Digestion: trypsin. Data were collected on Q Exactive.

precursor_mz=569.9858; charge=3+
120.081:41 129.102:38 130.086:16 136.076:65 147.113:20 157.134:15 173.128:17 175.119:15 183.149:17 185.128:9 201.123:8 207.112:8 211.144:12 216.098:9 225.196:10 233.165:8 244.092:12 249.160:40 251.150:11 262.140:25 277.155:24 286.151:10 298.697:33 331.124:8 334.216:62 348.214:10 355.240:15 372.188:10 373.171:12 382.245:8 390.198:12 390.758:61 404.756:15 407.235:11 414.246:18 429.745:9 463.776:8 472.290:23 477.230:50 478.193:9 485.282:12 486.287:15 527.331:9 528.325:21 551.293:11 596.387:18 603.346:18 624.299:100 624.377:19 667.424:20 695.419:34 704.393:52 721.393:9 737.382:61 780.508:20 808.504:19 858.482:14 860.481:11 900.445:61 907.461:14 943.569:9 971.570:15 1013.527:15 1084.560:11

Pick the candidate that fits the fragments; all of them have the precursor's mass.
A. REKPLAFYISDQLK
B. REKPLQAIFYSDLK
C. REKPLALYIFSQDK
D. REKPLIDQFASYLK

REKPLALYIFSQDK, choice C. b and y ions matched in the spectrum: 9 for A, 5 for B, 18 for C and 5 for D.

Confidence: 99%
Assignments:
- y1 +K, 147.113
- y2 +D, 262.140
- y3 +Q, 390.198
- y4 +S, 477.230
- y5 +F, 624.299
- y6 +I, 737.382
- y7 +Y, 900.445
- y8 +L, 1013.527
- y9 +A, 1084.560
- b2 +RE, 286.151
- b3 +K, 414.246
- b5 +PL, 624.377
- b6 +A, 695.419
- b6^2, 348.214
- b7 +L, 808.504
- b7^2, 404.756
- b8 +Y, 971.570
- b8^2, 486.287
- y1-18, 129.102
- y1-17, 130.086
- y3-18, 372.188
- y3-17, 373.171
- a5, 596.387
- a6, 667.424
- a7, 780.508
- a8, 943.569
- internal LA-28, 157.134
- internal PL-28, 183.149
- internal LA, 185.128
- internal PL, 211.144
- internal SQ, 216.098
- internal QD, 244.092
- internal LY-28, 249.160
- internal LY, 277.155
- internal SQD, 331.124
- internal FSQD, 478.193
- F immonium, 120.081
- Y immonium, 136.076